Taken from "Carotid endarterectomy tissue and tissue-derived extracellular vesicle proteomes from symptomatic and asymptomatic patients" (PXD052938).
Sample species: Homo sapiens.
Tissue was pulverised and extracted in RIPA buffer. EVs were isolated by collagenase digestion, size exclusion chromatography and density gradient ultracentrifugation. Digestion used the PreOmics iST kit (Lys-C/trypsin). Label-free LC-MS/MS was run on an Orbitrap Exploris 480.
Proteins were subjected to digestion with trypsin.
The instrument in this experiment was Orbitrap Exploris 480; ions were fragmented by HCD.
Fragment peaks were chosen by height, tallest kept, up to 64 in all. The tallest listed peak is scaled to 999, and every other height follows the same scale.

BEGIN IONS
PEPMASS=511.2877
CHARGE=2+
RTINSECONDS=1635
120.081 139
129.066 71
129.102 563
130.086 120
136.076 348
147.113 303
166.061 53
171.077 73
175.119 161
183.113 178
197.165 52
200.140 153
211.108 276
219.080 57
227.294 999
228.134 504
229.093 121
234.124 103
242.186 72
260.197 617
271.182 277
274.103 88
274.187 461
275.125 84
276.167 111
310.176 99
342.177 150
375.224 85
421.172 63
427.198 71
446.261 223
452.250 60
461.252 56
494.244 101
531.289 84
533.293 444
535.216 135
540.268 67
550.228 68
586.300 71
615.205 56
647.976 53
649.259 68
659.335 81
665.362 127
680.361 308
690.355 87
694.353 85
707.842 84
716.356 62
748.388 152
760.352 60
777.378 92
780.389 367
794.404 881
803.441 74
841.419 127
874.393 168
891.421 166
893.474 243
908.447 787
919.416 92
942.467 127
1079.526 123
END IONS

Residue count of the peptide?
Length: 8 residues.

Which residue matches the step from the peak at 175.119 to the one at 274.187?
Subtraction gives 99.068, which matches the residue mass of valine (V) (99.068).

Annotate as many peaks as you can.
175.119 = y1, 274.187 = y2, 665.362 = y5, 780.389 = y6, 893.474 = y7, 242.186 = b2, 748.388 = b6, 136.076 = immonium Y

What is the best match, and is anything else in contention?
KIDLYDVR
Reliability: 0.99
Probable co-eluting peptide: INNFSADIK (2+), giving 147.113 = y1, 228.134 = b2, 260.197 = y2, 342.177 = b3, 375.224 = y3, 446.261 = y4, 533.293 = y5, 680.361 = y6, 794.404 = y7, 908.447 = y8